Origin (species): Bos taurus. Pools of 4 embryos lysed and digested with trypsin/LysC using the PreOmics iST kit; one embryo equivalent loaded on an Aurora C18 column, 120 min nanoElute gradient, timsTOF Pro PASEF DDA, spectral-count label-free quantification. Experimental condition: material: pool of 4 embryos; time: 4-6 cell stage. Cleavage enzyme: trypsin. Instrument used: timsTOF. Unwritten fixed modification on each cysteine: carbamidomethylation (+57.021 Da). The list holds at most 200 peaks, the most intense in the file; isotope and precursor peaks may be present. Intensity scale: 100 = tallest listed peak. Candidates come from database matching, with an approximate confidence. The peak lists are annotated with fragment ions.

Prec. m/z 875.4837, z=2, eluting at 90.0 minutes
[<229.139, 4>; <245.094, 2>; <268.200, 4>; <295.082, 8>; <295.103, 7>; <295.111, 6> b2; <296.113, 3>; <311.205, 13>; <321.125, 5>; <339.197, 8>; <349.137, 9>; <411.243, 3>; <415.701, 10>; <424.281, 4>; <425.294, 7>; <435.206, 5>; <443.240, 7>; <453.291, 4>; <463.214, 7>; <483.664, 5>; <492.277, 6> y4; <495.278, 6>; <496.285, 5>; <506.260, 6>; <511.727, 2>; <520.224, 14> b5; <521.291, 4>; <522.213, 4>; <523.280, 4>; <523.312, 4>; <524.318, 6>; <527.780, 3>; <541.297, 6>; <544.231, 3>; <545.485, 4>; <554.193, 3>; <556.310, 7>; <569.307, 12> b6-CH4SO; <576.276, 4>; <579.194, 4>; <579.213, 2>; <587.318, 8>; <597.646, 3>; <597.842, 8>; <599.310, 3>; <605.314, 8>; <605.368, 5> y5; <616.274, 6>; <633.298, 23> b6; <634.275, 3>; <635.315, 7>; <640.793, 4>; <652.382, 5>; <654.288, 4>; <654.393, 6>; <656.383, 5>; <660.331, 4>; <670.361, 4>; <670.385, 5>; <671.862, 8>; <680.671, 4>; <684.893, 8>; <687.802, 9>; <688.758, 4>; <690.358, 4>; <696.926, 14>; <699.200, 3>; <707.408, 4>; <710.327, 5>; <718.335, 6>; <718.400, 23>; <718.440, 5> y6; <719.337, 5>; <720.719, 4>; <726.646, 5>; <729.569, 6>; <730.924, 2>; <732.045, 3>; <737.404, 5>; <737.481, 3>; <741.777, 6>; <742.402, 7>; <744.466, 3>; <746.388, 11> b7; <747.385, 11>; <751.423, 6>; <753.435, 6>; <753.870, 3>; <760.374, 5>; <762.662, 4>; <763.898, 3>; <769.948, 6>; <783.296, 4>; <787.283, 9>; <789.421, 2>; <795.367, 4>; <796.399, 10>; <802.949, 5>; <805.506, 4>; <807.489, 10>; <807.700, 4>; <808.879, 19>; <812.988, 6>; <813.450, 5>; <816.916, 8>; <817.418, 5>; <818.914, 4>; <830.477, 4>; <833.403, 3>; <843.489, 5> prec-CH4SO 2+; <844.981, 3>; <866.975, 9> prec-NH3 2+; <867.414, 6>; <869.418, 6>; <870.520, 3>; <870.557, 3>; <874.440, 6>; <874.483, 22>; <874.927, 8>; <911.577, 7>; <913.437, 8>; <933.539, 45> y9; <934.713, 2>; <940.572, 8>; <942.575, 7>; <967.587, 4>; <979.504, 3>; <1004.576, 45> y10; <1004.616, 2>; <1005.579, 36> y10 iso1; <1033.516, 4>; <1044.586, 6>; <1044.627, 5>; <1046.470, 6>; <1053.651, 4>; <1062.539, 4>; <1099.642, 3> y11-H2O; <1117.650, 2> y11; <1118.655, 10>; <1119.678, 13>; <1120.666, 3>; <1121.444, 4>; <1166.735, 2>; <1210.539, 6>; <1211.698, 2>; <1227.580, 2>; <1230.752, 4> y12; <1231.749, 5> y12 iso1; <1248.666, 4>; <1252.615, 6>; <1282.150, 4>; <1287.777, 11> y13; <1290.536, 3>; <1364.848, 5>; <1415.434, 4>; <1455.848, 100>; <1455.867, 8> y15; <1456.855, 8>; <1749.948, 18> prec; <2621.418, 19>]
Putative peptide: FM(ox)PAGLIAGASLLM(ox)VVK
Certainty: confident
Mods: oxidation on M2 and oxidation on M14 | Molecular formula: C80H136N18O21S2 | Intensity explained: 23% | Species: Bos taurus | Precursor neutral mass: 1748.953 Da | Stretches of unproven order: F1-M2, P3-A4, G9-S11, M14-K17